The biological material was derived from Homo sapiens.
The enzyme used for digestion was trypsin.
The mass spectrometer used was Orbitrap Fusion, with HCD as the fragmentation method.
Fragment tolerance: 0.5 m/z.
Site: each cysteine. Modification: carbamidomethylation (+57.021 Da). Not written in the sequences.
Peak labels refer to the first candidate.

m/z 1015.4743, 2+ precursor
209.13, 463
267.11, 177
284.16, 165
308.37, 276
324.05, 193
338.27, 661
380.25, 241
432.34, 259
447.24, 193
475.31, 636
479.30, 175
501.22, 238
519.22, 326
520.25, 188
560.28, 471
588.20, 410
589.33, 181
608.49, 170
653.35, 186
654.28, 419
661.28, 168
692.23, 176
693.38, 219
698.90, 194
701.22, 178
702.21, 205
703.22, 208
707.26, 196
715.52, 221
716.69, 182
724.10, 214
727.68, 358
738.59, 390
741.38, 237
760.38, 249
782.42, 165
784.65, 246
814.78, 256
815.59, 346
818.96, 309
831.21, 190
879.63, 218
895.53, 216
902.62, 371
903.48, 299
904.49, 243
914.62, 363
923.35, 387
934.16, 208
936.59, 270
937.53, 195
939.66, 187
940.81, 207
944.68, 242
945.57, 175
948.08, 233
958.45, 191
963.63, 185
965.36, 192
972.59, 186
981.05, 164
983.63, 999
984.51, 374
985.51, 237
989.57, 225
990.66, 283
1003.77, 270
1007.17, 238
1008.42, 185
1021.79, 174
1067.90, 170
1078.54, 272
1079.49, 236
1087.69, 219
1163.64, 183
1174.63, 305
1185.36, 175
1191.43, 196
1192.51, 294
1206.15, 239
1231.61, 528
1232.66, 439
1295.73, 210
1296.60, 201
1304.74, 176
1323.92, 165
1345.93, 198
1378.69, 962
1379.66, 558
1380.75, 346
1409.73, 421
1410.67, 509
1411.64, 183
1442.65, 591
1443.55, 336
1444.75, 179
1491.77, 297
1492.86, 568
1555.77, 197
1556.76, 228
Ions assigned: 209.13 = b2, 338.27 = b3, 447.24 = a4, 475.31 = b4, 501.22 = y4-H2O, 519.22 = y4, 560.28 = a5, 588.20 = b5, 589.33 = b5 isotope, 707.26 = a6, 895.53 = y7, 923.35 = b8, 1295.73 = y11, 1296.60 = y11 isotope, 1378.69 = b12-H2O, 1379.66 = b12-H2O isotope, 1442.65 = y12, 1443.55 = y12 isotope, 1555.77 = y13, 1556.76 = y13 isotope
Candidate: AHEHIFGMVLM(+15.99)NDWSAR (confidence 95%); AHEHIFGM(+15.99)VLMNDWSAR (confidence 5%)
Mods: oxidation on M11
Calculated mass: 2028.9298 Da
Precursor mass error: +2.1 ppm
Explained intensity: 27%
Bonds covered: 8 of 16
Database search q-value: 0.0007
Organism: Homo sapiens